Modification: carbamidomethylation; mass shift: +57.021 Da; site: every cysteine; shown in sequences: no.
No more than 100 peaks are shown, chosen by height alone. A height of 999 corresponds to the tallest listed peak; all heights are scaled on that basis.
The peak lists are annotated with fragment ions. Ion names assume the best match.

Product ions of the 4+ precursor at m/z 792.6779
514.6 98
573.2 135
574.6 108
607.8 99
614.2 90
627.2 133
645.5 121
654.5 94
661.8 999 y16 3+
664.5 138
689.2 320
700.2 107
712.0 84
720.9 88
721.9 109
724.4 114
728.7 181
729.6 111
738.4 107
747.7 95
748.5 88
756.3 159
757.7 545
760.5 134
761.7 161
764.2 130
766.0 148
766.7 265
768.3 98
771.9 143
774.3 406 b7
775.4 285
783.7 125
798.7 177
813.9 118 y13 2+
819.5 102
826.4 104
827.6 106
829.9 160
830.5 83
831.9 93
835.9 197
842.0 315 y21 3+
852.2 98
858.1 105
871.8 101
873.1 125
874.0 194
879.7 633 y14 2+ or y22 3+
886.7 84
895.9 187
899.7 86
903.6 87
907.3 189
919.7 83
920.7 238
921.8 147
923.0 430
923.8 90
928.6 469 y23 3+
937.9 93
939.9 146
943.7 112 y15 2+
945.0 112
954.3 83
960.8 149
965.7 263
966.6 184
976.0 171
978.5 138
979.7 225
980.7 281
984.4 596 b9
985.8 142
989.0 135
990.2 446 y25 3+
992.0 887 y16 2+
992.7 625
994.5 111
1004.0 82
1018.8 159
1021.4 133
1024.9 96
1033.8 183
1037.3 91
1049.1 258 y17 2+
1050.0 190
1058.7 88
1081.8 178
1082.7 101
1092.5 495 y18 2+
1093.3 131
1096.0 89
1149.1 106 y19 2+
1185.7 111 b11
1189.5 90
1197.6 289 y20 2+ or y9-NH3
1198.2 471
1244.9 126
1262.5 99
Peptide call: TVALFIEPISNPQMIAIDVK[+8.0142]PYYQLCK[+8.0142] (0.99)
Modifications: a heavy SILAC label on K20 and a heavy SILAC label on K27
Chemical formula: C134[13C]12H231N29[15N]4O40S2
Theoretical neutral mass: 3166.6781 Da
Explained intensity: 32%
Bond coverage: 10 of 26
Taxon: Staphylococcus aureus
Observed mass: 3166.682 Da

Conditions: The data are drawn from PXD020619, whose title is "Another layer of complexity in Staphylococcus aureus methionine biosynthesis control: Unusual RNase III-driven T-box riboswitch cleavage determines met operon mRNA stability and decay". Species sampled: Staphylococcus aureus subsp. aureus str. Newman. Proteins were cut into peptides with trypsin. Tandem mass spectra were obtained by CID. The fragment scans are low resolution (about ±0.5 m/z).